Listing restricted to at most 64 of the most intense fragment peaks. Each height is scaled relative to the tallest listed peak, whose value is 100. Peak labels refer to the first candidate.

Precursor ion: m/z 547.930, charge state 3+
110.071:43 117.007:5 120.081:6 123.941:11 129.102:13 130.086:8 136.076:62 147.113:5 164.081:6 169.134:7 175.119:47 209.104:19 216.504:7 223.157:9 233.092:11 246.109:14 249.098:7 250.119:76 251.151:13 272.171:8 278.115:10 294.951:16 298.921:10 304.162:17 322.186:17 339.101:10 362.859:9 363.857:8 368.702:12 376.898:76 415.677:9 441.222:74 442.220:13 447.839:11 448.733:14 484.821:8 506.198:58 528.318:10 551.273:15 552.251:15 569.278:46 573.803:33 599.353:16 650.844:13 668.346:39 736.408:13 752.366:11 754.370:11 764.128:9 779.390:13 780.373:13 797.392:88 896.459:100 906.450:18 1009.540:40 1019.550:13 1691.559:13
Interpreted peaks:
mz,ion
896.46,y7
797.39,y6
250.12,a2
441.22,y3
136.08,imm. Y
175.12,y1
569.28,y4
110.07,imm. H
1009.54,y8
668.35,y5
573.80,y9^2
209.10,int AH
304.16,y2
322.19,int AHL
551.27,y4-H2O
552.25,y4-NH3
448.73,y7^2
251.15,int HL
779.39,y6-H2O
780.37,y6-NH3
278.12,b2
223.16,int HL-CO
Sequence: NYM[+15.9949]AHLVEVQHER
Match confidence: firm
Lower-ranked matches: none in contention
Mods: oxidation on M3; Calculated monoisotopic mass: 1640.7729 Da; Matched intensity: 63%; Protein: Integrator complex subunit 1 (INTS1, Q8N201); Location: 1284-1296; Precursor neutral mass: 1640.768 Da

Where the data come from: The biological material was derived from Homo sapiens. Proteolysis was carried out with trypsin. Fragmentation: HCD.